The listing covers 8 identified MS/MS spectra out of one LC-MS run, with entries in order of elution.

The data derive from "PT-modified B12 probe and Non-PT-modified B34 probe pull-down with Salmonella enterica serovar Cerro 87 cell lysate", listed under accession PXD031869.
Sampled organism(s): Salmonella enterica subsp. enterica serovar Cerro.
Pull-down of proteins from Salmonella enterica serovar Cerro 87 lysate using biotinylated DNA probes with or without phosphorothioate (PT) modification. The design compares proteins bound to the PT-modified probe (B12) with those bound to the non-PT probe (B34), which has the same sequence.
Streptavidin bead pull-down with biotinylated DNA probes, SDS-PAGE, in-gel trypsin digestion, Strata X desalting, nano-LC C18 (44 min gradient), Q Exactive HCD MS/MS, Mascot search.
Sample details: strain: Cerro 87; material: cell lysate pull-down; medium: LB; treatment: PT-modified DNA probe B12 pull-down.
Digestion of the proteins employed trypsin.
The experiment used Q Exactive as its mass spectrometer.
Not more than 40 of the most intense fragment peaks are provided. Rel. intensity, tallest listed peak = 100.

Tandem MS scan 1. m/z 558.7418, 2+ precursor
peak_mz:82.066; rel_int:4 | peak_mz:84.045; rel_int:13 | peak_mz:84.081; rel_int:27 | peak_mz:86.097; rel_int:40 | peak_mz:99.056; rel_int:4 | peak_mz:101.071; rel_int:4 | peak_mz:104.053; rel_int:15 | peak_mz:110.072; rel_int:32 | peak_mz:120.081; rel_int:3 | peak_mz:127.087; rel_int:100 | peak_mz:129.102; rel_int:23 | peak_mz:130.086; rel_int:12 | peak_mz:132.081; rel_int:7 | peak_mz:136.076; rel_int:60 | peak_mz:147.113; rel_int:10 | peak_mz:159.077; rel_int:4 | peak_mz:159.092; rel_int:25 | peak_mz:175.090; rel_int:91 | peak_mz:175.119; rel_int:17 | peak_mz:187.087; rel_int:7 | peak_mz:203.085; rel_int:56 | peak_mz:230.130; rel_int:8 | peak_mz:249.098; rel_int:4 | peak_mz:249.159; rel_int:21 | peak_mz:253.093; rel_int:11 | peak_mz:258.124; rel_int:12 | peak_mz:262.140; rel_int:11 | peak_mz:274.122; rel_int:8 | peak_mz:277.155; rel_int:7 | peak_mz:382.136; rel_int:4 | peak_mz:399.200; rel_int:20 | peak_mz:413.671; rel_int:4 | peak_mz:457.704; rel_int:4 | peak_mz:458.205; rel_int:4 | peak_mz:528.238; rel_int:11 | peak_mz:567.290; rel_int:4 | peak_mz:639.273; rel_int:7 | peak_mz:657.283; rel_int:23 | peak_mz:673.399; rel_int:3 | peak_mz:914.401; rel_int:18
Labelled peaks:
- 147.113: y1
- 262.140: y2
- 399.200: y3
- 528.238: y4
- 657.283: y5
- 914.401: y7
- 457.704: y7 2+
- 203.085: b2
- 274.122: b3
- 129.102: y1-H2O
- 130.086: y1-NH3
- 639.273: y5-H2O
- 413.671: y6-NH3 2+
- 175.090: a2
- 230.130: int. AW-CO
- 253.093: int. HD
- 258.124: int. AW
- 382.136: int. EHD
- 84.045: imm. E-H2O
- 84.081: imm. K-NH3
- 104.053: imm. M
- 110.072: imm. H
- 159.092: imm. W
- 458.205: y7 2+ 13C
Leading candidate: AMAWEEHDK
Certainty: secure, 99%
Share of listed intensity explained: 61%

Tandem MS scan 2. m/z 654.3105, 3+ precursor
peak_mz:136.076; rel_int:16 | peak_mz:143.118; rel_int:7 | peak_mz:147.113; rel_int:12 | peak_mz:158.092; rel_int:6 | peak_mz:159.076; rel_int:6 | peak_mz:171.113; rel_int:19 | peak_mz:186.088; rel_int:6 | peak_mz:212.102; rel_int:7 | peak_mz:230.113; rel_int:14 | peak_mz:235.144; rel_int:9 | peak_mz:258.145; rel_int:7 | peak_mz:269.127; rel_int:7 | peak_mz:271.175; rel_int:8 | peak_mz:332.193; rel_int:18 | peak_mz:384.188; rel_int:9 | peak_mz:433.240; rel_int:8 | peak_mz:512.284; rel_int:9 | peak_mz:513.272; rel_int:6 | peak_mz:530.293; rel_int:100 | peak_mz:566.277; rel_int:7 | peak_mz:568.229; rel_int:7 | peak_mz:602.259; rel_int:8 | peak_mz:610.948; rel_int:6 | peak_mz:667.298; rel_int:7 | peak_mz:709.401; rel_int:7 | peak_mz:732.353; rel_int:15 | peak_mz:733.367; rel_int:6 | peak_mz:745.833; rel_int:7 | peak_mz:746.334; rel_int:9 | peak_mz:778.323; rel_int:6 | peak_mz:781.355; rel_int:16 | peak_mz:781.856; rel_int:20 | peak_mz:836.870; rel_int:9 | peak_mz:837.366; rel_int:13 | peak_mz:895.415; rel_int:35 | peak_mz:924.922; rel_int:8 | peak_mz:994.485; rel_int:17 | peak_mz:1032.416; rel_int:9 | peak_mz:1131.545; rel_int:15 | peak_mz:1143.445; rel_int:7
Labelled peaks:
- 147.113: y1
- 332.193: y3
- 433.240: y4
- 530.293: y5
- 732.353: y7
- 895.415: y8
- 994.485: y9
- 1131.545: y10
- 566.277: y10 2+
- 745.833: y13 2+
- 781.355: y14 2+
- 171.113: b2
- 258.145: y2-NH3
- 512.284: y5-H2O
- 836.870: y15-NH3 2+
- 143.118: a2
- 158.092: int. AN-CO
- 159.076: int. GT
- 186.088: int. AN
- 212.102: int. TQ-H2O
- 230.113: int. TQ
- 384.188: int. PTGQ
- 136.076: imm. Y
- 746.334: y13 2+ 13C
- 781.856: y14 2+ 13C
- 837.366: y15-NH3 2+ 13C
Leading candidate: LGTQANNMHVYSDPTGQK
Certainty: secure, 99%
Share of listed intensity explained: 80%

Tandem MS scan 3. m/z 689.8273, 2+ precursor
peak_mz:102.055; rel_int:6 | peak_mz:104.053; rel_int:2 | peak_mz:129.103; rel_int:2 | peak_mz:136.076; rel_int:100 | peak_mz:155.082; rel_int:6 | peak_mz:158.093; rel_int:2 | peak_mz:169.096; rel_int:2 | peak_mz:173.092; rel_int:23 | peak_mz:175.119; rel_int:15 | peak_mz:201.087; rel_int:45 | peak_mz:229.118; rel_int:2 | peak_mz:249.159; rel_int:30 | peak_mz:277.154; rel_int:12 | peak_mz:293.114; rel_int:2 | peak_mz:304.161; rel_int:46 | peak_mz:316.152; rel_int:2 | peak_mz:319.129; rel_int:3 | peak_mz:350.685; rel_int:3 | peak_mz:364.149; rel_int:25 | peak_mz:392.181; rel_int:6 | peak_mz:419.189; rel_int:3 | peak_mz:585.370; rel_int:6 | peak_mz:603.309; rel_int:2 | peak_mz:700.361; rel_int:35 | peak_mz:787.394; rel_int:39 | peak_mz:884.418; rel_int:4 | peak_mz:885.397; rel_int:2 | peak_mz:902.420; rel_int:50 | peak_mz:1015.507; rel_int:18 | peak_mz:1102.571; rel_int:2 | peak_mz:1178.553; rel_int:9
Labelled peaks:
- 175.119: y1
- 304.161: y2
- 419.189: y3
- 603.309: y5
- 700.361: y6
- 350.685: y6 2+
- 787.394: y7
- 902.420: y8
- 1015.507: y9
- 201.087: b2
- 364.149: b3
- 158.093: y1-NH3
- 884.418: y8-H2O
- 885.397: y8-NH3
- 173.092: a2
- 169.096: int. PA
- 229.118: int. LD
- 249.159: int. YL-CO
- 277.154: int. YL
- 293.114: int. EY
- 316.152: int. LDS
- 392.181: int. YLD
- 102.055: imm. E
- 136.076: imm. Y
Leading candidate: AEYLDSPAIDER
Certainty: secure, 99%
Share of listed intensity explained: 94%

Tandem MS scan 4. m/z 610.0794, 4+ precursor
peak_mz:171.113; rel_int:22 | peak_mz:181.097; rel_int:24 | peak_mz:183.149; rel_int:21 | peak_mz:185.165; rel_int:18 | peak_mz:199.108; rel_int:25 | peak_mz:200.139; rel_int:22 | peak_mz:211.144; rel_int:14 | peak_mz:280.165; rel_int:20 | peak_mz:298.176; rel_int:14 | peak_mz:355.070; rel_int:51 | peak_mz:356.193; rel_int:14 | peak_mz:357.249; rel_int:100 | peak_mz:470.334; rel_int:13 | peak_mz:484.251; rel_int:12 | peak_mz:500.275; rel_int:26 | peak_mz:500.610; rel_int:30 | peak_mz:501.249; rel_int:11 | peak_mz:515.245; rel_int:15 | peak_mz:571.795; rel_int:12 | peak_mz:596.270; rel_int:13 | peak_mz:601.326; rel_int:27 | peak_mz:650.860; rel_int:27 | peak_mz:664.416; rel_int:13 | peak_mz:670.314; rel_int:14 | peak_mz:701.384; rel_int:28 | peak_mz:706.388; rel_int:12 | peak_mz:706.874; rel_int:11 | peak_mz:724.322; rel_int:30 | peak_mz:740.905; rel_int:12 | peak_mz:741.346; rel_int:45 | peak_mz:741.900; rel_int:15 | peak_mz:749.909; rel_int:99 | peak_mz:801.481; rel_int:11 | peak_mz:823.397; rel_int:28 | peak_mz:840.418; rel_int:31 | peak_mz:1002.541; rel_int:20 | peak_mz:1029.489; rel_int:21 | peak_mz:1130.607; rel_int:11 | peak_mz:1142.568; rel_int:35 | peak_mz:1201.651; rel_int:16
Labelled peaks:
- 357.249: y3
- 470.334: y4
- 664.416: y6
- 801.481: y7
- 1002.541: y9
- 1130.607: y10
- 1201.651: y11
- 601.326: y11 2+
- 650.860: y12 2+
- 701.384: y13 2+
- 749.909: y14 2+
- 500.275: y14 3+
- 356.193: b3
- 484.251: b4
- 670.314: b6
- 741.346: b7
- 840.418: b8
- 740.905: y14-H2O 2+
- 724.322: b7-NH3
- 823.397: b8-NH3
- 200.139: a2
- 171.113: int. AV
- 181.097: int. PT-H2O
- 183.149: int. LP-CO
- 199.108: int. PT
- 211.144: int. LP
- 280.165: int. VPT-H2O
- 298.176: int. VPT
- 500.610: y14 3+ 13C
Leading candidate: NLQQGEAVVPTVAQSNHGHLPIK
Certainty: secure, 99%
Share of listed intensity explained: 78%

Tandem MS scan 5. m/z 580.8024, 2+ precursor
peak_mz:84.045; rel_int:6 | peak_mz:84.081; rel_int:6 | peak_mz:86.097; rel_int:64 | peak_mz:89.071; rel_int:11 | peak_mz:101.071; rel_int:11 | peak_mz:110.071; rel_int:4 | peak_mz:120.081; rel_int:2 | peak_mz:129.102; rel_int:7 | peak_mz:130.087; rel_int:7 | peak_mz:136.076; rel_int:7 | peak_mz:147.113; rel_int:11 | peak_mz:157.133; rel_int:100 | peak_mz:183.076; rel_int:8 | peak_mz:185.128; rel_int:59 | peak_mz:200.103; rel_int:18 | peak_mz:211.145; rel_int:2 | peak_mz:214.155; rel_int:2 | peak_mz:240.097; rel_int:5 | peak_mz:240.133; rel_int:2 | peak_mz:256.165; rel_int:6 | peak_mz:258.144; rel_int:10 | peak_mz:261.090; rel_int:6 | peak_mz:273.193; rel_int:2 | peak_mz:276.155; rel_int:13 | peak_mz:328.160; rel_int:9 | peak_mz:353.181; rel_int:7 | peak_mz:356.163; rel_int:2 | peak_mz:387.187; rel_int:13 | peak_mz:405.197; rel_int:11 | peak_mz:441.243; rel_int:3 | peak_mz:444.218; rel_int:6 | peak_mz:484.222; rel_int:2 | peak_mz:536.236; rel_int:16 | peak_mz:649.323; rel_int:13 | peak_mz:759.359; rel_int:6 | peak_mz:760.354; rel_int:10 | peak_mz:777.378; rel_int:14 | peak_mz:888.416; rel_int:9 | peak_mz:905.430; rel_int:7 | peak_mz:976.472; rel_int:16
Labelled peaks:
- 147.113: y1
- 276.155: y2
- 405.197: y3
- 536.236: y4
- 649.323: y5
- 777.378: y6
- 905.430: y7
- 976.472: y8
- 185.128: b2
- 256.165: b3
- 129.102: y1-H2O
- 130.087: y1-NH3
- 258.144: y2-H2O
- 387.187: y3-H2O
- 759.359: y6-H2O
- 760.354: y6-NH3
- 888.416: y7-NH3
- 444.218: y7-H2O 2+
- 157.133: a2
- 200.103: int. AQ
- 261.090: int. ME
- 328.160: int. AQQ
- 441.243: int. LAQQ
- 84.045: imm. E-H2O
- 84.081: imm. K-NH3
- 86.097: imm. L/I
- 101.071: imm. Q
Leading candidate: ALAQQLMEEK
Certainty: secure, 99%
Share of listed intensity explained: 89%

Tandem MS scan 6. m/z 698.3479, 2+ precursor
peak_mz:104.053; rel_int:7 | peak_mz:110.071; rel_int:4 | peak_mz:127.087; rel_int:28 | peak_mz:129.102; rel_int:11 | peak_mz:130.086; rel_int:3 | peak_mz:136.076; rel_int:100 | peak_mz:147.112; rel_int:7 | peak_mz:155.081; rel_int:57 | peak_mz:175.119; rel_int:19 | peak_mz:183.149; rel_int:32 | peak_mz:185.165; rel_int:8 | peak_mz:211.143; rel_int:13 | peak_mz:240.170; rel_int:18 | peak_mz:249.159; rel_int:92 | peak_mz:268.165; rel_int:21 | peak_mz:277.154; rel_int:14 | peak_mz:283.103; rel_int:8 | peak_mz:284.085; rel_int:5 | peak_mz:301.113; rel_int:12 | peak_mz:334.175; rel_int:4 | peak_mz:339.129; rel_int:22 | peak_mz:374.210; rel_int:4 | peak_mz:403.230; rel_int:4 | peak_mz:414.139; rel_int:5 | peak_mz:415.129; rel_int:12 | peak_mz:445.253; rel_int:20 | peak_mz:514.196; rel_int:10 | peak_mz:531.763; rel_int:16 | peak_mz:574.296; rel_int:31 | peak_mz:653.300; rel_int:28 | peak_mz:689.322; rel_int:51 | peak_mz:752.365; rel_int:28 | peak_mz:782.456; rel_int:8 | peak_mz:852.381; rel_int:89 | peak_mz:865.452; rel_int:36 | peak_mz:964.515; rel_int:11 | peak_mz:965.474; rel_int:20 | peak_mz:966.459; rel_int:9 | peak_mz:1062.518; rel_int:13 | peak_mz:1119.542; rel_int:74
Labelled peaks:
- 175.119: y1
- 374.210: y3
- 445.253: y4
- 574.296: y5
- 689.322: y6
- 852.381: y7
- 965.474: y8
- 1062.518: y9
- 531.763: y9 2+
- 1119.542: y10
- 277.154: b2
- 334.175: b3
- 249.159: a2
- 127.087: int. GP-CO
- 155.081: int. GP
- 183.149: int. PI-CO
- 211.143: int. PI
- 268.165: int. IGP
- 136.076: imm. Y
Leading candidate: YIGPIYDEAQAR
Certainty: secure, 99%
Share of listed intensity explained: 73%

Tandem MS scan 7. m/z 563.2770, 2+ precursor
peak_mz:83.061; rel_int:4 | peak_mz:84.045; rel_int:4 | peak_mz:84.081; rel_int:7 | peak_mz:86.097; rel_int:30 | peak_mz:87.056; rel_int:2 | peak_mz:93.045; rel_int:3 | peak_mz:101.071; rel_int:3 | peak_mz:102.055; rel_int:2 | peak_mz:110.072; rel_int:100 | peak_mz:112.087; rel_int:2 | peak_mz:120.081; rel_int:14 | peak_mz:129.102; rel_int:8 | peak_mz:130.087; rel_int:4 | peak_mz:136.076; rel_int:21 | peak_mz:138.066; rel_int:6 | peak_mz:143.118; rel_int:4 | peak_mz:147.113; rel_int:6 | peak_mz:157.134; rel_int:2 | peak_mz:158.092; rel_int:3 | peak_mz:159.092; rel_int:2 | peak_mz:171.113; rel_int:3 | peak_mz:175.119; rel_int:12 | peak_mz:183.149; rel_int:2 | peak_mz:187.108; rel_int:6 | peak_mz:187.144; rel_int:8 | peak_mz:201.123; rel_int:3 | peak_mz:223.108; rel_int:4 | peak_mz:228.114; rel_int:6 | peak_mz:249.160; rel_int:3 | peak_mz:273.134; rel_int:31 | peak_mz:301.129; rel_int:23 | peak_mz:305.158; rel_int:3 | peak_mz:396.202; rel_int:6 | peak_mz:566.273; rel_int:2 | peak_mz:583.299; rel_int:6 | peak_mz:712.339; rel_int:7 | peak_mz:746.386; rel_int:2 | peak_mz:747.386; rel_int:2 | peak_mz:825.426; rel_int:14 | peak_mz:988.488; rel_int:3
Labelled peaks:
- 175.119: y1
- 583.299: y4
- 712.339: y5
- 825.426: y6
- 988.488: y7
- 301.129: b2
- 158.092: y1-NH3
- 305.158: y2-NH3
- 566.273: y4-NH3
- 396.202: b3-H2O
- 273.134: a2
- 84.045: imm. E-H2O
- 86.097: imm. L/I
- 87.056: imm. N
- 102.055: imm. E
- 110.072: imm. H
- 112.087: imm. R-NH3
- 120.081: imm. F
- 136.076: imm. Y
Leading candidate: HYIENFFR
Certainty: secure, 99%
Share of listed intensity explained: 76%

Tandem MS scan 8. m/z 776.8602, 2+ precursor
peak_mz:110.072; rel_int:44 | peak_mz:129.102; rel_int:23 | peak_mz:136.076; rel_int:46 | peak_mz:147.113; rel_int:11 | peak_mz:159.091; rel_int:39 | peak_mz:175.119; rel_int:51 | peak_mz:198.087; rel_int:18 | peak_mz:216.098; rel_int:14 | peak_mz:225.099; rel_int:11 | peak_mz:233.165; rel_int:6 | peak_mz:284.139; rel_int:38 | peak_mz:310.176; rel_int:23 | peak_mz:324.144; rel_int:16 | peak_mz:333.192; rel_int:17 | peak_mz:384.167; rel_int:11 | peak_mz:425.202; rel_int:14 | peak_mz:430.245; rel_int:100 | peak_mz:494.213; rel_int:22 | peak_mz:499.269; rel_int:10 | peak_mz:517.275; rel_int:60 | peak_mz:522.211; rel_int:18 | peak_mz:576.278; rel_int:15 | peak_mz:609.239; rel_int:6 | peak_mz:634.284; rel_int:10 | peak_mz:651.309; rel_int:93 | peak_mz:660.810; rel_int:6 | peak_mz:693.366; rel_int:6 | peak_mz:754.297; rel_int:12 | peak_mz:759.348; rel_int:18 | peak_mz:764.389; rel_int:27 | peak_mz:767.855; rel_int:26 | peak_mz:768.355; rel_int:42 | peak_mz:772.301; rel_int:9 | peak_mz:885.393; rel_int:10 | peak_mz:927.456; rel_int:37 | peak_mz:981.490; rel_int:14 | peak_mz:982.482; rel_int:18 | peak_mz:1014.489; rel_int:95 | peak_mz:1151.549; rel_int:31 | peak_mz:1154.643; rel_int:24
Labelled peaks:
- 175.119: y1
- 651.309: y5
- 764.389: y6
- 927.456: y7
- 1014.489: y8
- 1151.549: y9
- 576.278: y9 2+
- 216.098: b2
- 634.284: y5-NH3
- 660.810: y10-NH3 2+
- 198.087: b2-H2O
- 384.167: b3-H2O
- 522.211: b4-NH3
- 609.239: b5-NH3
- 772.301: b6-NH3
- 885.393: b7-NH3
- 767.855: prec-H2O 2+
- 768.355: prec-NH3 2+
- 225.099: int. HS
- 324.144: int. WH
- 110.072: imm. H
- 136.076: imm. Y
- 159.091: imm. W
Leading candidate: QSWHSYIPYTDR
Certainty: secure, 99%
Share of listed intensity explained: 62%